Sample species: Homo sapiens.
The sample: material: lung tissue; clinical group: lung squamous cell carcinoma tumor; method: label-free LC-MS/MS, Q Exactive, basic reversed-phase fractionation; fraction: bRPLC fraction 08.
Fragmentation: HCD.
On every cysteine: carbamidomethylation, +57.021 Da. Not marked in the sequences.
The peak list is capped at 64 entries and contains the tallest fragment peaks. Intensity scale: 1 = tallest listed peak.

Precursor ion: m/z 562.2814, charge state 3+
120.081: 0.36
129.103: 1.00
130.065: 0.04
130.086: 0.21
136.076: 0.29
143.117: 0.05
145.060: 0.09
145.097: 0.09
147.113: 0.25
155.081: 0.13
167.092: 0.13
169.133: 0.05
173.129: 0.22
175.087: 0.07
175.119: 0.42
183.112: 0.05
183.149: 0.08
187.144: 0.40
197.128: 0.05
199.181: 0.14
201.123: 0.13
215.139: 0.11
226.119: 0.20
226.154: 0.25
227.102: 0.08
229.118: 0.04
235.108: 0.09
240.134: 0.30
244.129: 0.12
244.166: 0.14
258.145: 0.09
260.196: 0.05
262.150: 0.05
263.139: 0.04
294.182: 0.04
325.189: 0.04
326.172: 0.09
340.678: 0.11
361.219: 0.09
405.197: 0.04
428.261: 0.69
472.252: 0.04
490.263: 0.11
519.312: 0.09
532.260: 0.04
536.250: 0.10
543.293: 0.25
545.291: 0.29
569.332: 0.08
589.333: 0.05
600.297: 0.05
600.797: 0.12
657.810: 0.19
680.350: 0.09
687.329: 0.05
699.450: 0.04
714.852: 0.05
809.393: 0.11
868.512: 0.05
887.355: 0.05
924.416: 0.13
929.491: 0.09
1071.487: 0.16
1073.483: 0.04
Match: (+43.01)-TLIDKFDEHDGPVR
Reliability: confident
Modified residues: carbamylation on the N-terminus
Elemental formula: C73H113N21O25
Monoisotopic mass: 1683.8216 Da
Error: +0.4 ppm
Backbone bonds with an ion: 11 of 13
Taxon: Homo sapiens
Order not shown by the fragments: I3-D4, P12-V13
Marked peaks:
120.081: 0.36 [imm. F]
129.103: 1.00 [none]
130.065: 0.04 [none]
130.086: 0.21 [none]
136.076: 0.29 [none]
143.117: 0.05 [none]
145.060: 0.09 [b1]
145.097: 0.09 [none]
147.113: 0.25 [none]
155.081: 0.13 [none]
167.092: 0.13 [none]
169.133: 0.05 [none]
173.129: 0.22 [none]
175.087: 0.07 [none]
175.119: 0.42 [y1]
183.112: 0.05 [none]
183.149: 0.08 [none]
187.144: 0.40 [none]
197.128: 0.05 [none]
199.181: 0.14 [none]
201.123: 0.13 [none]
215.139: 0.11 [none]
226.119: 0.20 [none]
226.154: 0.25 [none]
227.102: 0.08 [none]
229.118: 0.04 [none]
235.108: 0.09 [none]
240.134: 0.30 [b2-H2O]
244.129: 0.12 [none]
244.166: 0.14 [none]
258.145: 0.09 [b2]
260.196: 0.05 [none]
262.150: 0.05 [none]
263.139: 0.04 [y5-H2O++]
294.182: 0.04 [none]
325.189: 0.04 [none]
326.172: 0.09 [none]
340.678: 0.11 [y6++]
361.219: 0.09 [none]
405.197: 0.04 [y7++]
428.261: 0.69 [y4]
472.252: 0.04 [none]
490.263: 0.11 [none]
519.312: 0.09 [none]
532.260: 0.04 [none]
536.250: 0.10 [y9++]
543.293: 0.25 [y5]
545.291: 0.29 [none]
569.332: 0.08 [none]
589.333: 0.05 [none]
600.297: 0.05 [y10++]
600.797: 0.12 [none]
657.810: 0.19 [b11++]
680.350: 0.09 [y6]
687.329: 0.05 [none]
699.450: 0.04 [none]
714.852: 0.05 [none]
809.393: 0.11 [y7]
868.512: 0.05 [none]
887.355: 0.05 [none]
924.416: 0.13 [y8]
929.491: 0.09 [none]
1071.487: 0.16 [y9]
1073.483: 0.04 [none]